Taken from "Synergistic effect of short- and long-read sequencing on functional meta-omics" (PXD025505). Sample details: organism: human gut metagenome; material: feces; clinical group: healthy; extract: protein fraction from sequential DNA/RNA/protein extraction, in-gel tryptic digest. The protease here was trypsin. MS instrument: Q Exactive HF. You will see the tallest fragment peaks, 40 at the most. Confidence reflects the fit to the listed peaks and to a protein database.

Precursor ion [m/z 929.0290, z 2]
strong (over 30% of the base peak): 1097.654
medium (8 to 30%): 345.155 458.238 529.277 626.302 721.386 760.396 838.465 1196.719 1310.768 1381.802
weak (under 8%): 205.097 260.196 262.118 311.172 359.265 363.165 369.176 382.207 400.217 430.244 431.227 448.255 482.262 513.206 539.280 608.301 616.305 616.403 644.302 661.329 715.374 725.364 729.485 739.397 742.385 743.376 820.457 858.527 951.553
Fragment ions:
mz,ion
260.196,y2
359.265,y3
616.403,y6
729.485,y7
858.527,y8
1097.654,y11
1196.719,y12
1310.768,y13
1381.802,y14
205.097,b2
262.118,b3
363.165,b4
661.329,b7
760.396,b8
345.155,b4-H2O
458.238,b5-H2O
529.277,b6-H2O
644.302,b7-NH3
742.385,b8-H2O
743.376,b8-NH3
311.172,int NVP
369.176,int PAAE
382.207,int ANVP
400.217,int TLAN
482.262,int PAAEL
539.280,int PAAELG
Candidate: FGGTLANVPAAELGSIVIK
Posterior probability: 0.99
Calculated mass: 1856.0407 Da
Precursor error: +1.5 ppm
Explained intensity: 74%
Measured neutral mass: 1856.043 Da
Residues whose order the peaks leave open: F1-G2, P9-A11, G14-I16, I18-K19